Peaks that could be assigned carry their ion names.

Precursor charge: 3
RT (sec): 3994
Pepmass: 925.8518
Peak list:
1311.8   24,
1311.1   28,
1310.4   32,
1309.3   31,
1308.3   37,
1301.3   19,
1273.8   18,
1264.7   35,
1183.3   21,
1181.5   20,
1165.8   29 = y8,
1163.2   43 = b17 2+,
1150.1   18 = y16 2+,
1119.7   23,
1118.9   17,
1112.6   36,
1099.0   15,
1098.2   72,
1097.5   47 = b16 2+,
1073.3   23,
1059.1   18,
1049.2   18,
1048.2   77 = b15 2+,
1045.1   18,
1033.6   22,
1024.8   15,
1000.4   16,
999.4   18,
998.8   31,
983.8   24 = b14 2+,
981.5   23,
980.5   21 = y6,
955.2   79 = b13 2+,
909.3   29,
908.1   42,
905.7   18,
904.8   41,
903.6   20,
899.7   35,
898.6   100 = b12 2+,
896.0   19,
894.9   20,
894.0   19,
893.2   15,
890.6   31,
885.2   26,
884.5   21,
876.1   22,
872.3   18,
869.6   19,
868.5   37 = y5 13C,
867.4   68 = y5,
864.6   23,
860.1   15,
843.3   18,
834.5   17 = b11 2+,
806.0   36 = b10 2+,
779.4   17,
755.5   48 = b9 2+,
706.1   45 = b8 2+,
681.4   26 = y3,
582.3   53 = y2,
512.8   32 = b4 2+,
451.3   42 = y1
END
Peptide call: [+304.2071]-GDK[+304.2071]DGSLEVTGQLGEVMK[+304.2071] (prob. 0.99)
Mods: a TMTpro tag on the N-terminus, a TMTpro tag on K3 and a TMTpro tag on K18
Calculated monoisotopic mass: 2774.5306 Da
Precursor mass error: +1.1 ppm
Cleavages seen: 12 of 17
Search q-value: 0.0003
Protein match: Lon protease homolog, mitochondrial (LONP1, P36776)
Position in protein: 794-811
Protein's organism: Homo sapiens
Observed mass: 2774.534 Da

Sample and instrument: The material is from Homo sapiens. Experimental condition: material: retina (macular punch inferior to fovea); mixed in multiplex: post-mortem interval 12 h and 18 h, 7 donors; fraction: high pH fraction 25% acetonitrile. Protein cleavage by trypsin. MS2 spectra: CID, acquired on Orbitrap Eclipse. Fragment masses are of low resolution, good to about 0.5 m/z.